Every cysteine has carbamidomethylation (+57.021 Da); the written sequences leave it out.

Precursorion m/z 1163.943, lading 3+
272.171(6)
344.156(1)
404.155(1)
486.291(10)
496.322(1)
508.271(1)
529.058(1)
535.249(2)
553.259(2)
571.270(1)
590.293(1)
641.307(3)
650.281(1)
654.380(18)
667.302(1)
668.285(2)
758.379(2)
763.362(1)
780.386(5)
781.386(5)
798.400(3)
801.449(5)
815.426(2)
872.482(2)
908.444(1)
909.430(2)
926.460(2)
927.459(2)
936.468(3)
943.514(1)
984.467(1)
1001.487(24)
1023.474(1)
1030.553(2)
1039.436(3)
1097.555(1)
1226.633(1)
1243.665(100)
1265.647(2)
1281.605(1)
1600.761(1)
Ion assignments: none made
Proposed sequence: no peptide assigned

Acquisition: Organisms in this study: Homo sapiens and Mus musculus. Proteins were proteolysed with trypsin. Acquired on Q Exactive.